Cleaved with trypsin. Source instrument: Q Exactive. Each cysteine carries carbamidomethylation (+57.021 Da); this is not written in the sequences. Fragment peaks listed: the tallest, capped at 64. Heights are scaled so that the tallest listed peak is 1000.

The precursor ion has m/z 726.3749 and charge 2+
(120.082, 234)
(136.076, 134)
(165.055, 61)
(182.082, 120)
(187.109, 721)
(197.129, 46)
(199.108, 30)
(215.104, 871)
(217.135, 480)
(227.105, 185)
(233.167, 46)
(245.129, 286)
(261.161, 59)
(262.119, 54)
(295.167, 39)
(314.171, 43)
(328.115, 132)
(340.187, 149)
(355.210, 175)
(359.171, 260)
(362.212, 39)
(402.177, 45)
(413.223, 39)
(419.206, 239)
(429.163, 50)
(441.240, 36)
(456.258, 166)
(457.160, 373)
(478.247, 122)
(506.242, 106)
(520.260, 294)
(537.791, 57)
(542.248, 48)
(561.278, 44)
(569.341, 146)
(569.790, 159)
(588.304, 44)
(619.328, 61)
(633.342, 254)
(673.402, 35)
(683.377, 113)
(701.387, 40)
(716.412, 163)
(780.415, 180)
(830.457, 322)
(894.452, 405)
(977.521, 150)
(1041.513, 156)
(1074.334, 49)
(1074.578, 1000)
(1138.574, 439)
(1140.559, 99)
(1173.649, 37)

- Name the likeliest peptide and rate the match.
  DVVPFNFLTPM[Oxidation]R
Confidence in the match: 99%
Next best: none found

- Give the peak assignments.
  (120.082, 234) [imm F]
(136.076, 134) [unassigned]
(165.055, 61) [unassigned]
(182.082, 120) [unassigned]
(187.109, 721) [a2]
(197.129, 46) [internal VP]
(199.108, 30) [internal TP]
(215.104, 871) [b2]
(217.135, 480) [internal PF-CO]
(227.105, 185) [unassigned]
(233.167, 46) [internal FL-CO]
(245.129, 286) [internal PF]
(261.161, 59) [internal FL]
(262.119, 54) [internal FN]
(295.167, 39) [unassigned]
(314.171, 43) [b3]
(328.115, 132) [unassigned]
(340.187, 149) [unassigned]
(355.210, 175) [y3-CH4SO]
(359.171, 260) [internal PFN]
(362.212, 39) [unassigned]
(402.177, 45) [y3-NH3]
(413.223, 39) [unassigned]
(419.206, 239) [y3]
(429.163, 50) [unassigned]
(441.240, 36) [unassigned]
(456.258, 166) [y4-CH4SO]
(457.160, 373) [unassigned]
(478.247, 122) [unassigned]
(506.242, 106) [internal PFNF]
(520.260, 294) [y4]
(537.791, 57) [y9-CH4SO^2]
(542.248, 48) [unassigned]
(561.278, 44) [y9-NH3^2]
(569.341, 146) [y5-CH4SO]
(569.790, 159) [y9^2]
(588.304, 44) [unassigned]
(619.328, 61) [y10^2]
(633.342, 254) [y5]
(673.402, 35) [unassigned]
(683.377, 113) [unassigned]
(701.387, 40) [unassigned]
(716.412, 163) [y6-CH4SO]
(780.415, 180) [y6]
(830.457, 322) [y7-CH4SO]
(894.452, 405) [y7]
(977.521, 150) [y8-CH4SO]
(1041.513, 156) [y8]
(1074.334, 49) [unassigned]
(1074.578, 1000) [y9-CH4SO]
(1138.574, 439) [y9]
(1140.559, 99) [unassigned]
(1173.649, 37) [y10-CH4SO]

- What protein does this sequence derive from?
  2-hydroxyacyl-CoA lyase (HACL, Q9LF46), residues 373 to 384; the same sequence is also encoded elsewhere (other genes: 2).

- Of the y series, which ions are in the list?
  y3, y4, y5, y6, y7, y8, y9 and y10.

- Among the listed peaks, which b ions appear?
  b2 and b3.